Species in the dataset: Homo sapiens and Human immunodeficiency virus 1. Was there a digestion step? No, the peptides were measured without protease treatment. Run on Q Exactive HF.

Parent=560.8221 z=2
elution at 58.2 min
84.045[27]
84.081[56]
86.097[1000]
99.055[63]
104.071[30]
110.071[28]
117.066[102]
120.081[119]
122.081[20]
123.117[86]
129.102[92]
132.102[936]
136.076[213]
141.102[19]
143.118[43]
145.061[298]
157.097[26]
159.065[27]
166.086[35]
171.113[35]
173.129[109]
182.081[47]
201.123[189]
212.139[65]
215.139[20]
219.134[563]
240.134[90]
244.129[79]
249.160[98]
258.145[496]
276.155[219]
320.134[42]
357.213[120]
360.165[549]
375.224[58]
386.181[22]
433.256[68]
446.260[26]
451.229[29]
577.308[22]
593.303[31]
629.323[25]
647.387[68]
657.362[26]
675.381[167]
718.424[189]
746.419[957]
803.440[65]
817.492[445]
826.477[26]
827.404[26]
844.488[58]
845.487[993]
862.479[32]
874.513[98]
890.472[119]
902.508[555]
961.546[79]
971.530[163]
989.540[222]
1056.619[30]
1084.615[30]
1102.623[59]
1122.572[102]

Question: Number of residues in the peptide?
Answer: It has 10 residues.

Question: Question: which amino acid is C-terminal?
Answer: L/I (leucine or isoleucine).

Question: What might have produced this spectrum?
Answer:
  YLRELAVGSL [0.99]

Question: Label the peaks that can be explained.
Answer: L/I immonium at 86.097 | b7 at 845.487 | b6 at 746.419 | y1 at 132.102 | y2 at 219.134 | b8 at 902.508 | y3-H2O at 258.145 | a7 at 817.492 | int(GS) at 145.061 | b9 at 989.540 | y3 at 276.155 | Y immonium at 136.076 | y2-H2O at 201.123 | a6 at 718.424 | b5 at 675.381 | b9-H2O at 971.530 | y4-H2O at 357.213 | int(GS-CO) at 117.066 | a2 at 249.160 | a8 at 874.513 | int(VG-CO) at 129.102 | int(VGS) at 244.129 | a9 at 961.546 | a5 at 647.387 | b3 at 433.256 | y4 at 375.224 | y8 at 844.488 | int(AV-CO) at 143.118 | int(AV) at 171.113 | E-H2O immonium at 84.045 | y8-H2O at 826.477 | int(VG) at 157.097 | y5 at 446.260